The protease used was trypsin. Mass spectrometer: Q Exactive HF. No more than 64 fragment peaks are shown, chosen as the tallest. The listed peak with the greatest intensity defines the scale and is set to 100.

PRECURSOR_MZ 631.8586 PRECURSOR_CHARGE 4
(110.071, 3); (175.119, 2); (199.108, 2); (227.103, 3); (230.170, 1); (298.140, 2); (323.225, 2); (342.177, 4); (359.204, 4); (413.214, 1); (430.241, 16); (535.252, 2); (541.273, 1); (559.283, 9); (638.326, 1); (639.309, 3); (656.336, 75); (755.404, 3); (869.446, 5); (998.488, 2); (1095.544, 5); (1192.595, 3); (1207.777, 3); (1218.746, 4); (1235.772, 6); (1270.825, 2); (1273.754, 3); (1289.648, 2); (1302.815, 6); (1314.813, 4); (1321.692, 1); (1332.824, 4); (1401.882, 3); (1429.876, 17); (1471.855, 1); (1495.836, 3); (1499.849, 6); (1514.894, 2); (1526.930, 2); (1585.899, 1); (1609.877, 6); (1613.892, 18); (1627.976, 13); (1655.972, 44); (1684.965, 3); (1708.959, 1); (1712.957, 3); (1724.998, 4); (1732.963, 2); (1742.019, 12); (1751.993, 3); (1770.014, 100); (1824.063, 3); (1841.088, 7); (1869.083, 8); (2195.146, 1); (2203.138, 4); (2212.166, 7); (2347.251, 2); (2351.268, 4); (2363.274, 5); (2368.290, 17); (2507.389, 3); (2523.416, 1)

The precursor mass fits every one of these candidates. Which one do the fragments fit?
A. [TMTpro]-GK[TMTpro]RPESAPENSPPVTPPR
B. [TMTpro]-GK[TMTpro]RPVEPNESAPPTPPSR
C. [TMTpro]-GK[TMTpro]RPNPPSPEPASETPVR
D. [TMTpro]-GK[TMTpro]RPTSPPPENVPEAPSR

D

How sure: 99%
Assignments: 175.119 = y1 | 359.204 = y3 | 430.241 = y4 | 559.283 = y5 | 656.336 = y6 | 755.404 = y7 | 869.446 = y8 | 998.488 = y9 | 1095.544 = y10 | 1192.595 = y11 | 1289.648 = y12 | 1235.772 = b6 | 1332.824 = b7 | 1429.876 = b8 | 1526.930 = b9 | 1655.972 = b10 | 1770.014 = b11 | 1869.083 = b12 | 342.177 = y3-NH3 | 413.214 = y4-NH3 | 541.273 = y5-H2O | 638.326 = y6-H2O | 639.309 = y6-NH3 | 1218.746 = b6-NH3 | 1314.813 = b7-H2O | 1751.993 = b11-H2O | 1207.777 = a6 | 1401.882 = a8 | 1627.976 = a10 | 1742.019 = a11 | 1841.088 = a12 | 199.108 = internal PT | 227.103 = internal PE | 298.140 = internal PEA | 535.252 = internal PPPEN